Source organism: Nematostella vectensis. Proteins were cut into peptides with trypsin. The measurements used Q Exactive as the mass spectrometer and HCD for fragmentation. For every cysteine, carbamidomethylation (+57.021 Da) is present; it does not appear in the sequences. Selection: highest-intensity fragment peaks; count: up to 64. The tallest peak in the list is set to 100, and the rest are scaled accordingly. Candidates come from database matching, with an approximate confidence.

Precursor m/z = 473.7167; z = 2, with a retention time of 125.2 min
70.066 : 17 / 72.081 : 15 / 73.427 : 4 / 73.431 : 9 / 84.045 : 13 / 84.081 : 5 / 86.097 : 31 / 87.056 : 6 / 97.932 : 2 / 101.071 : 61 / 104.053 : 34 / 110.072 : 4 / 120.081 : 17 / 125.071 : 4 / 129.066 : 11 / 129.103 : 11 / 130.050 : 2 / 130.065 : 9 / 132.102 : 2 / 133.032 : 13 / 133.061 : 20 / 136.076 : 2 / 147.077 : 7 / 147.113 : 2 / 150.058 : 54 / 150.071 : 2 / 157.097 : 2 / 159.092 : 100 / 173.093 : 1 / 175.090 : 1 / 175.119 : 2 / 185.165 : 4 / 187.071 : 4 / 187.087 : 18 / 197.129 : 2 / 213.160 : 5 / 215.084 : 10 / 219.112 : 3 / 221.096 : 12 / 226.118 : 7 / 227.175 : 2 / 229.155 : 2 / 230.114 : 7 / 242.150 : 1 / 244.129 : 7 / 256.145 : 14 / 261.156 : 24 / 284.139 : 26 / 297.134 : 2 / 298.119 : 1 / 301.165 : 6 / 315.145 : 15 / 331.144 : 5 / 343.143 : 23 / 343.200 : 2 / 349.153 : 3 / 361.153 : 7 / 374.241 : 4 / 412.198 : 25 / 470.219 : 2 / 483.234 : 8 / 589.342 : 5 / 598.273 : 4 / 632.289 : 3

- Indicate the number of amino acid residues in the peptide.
  8 amino acid residues.

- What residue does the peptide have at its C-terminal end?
  Methionine, symbol M.

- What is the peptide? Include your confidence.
  1) GAWPWQAM: 98%

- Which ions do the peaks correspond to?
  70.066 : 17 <imm(P)> / 72.081 : 15 <?> / 73.427 : 4 <?> / 73.431 : 9 <?> / 84.045 : 13 <imm(Q-NH3)> / 84.081 : 5 <?> / 86.097 : 31 <?> / 87.056 : 6 <?> / 97.932 : 2 <?> / 101.071 : 61 <a2> / 104.053 : 34 <imm(M)> / 110.072 : 4 <?> / 120.081 : 17 <?> / 125.071 : 4 <?> / 129.066 : 11 <b2> / 129.103 : 11 <?> / 130.050 : 2 <?> / 130.065 : 9 <?> / 132.102 : 2 <?> / 133.032 : 13 <?> / 133.061 : 20 <?> / 136.076 : 2 <?> / 147.077 : 7 <?> / 147.113 : 2 <?> / 150.058 : 54 <y1> / 150.071 : 2 <?> / 157.097 : 2 <?> / 159.092 : 100 <imm(W)> / 173.093 : 1 <?> / 175.090 : 1 <?> / 175.119 : 2 <?> / 185.165 : 4 <?> / 187.071 : 4 <?> / 187.087 : 18 <?> / 197.129 : 2 <?> / 213.160 : 5 <?> / 215.084 : 10 <?> / 219.112 : 3 <?> / 221.096 : 12 <y2> / 226.118 : 7 <?> / 227.175 : 2 <?> / 229.155 : 2 <?> / 230.114 : 7 <?> / 242.150 : 1 <?> / 244.129 : 7 <?> / 256.145 : 14 <int. WP-CO> / 261.156 : 24 <?> / 284.139 : 26 <int. WP> / 297.134 : 2 <b3-H2O> / 298.119 : 1 <?> / 301.165 : 6 <?> / 315.145 : 15 <b3> / 331.144 : 5 <y3-H2O> / 343.143 : 23 <?> / 343.200 : 2 <?> / 349.153 : 3 <y3> / 361.153 : 7 <?> / 374.241 : 4 <?> / 412.198 : 25 <b4> / 470.219 : 2 <int. WPW> / 483.234 : 8 <int. PWQA> / 589.342 : 5 <?> / 598.273 : 4 <b5> / 632.289 : 3 <y5>